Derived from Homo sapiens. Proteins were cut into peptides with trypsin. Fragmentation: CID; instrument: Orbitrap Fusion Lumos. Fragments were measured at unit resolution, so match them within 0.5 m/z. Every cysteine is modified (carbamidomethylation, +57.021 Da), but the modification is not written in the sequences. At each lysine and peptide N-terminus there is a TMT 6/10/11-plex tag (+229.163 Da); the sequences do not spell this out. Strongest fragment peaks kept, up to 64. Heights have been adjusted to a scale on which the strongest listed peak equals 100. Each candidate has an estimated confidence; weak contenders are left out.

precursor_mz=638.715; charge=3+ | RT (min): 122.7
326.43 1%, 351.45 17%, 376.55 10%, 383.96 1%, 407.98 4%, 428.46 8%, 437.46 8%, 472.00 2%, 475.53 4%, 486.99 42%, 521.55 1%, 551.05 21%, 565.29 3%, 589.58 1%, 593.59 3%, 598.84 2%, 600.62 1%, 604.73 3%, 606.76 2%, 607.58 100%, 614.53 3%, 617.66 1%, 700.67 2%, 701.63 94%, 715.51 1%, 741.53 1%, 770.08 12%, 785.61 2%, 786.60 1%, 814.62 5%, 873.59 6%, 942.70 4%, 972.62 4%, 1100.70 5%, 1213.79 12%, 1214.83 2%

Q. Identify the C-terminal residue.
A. K = lysine.

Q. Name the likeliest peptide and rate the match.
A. STPVTSAVQIPEVK (confidence 99%)

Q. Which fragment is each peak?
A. 376.55 [y1]; 475.53 [y2]; 701.63 [y4]; 351.45 [y4^2]; 814.62 [y5]; 407.98 [y5^2]; 942.70 [y6]; 472.00 [y6^2]; 700.67 [y11^2]; 614.53 [b4]; 715.51 [b5]; 873.59 [b7]; 437.46 [b7^2]; 972.62 [b8]; 486.99 [b8^2]; 1100.70 [b9]; 551.05 [b9^2]; 1213.79 [b10]; 607.58 [b10^2]; 770.08 [b13^2]; 428.46 [b7-18^2]; 1214.83 [b10 iso1]

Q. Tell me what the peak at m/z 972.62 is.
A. The peak at m/z 972.62 is assigned to b8, which represents the first 8 residues (STPVTSAV), charge 1+.

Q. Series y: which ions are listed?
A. y1, y2, y4, y5, y6 and y11.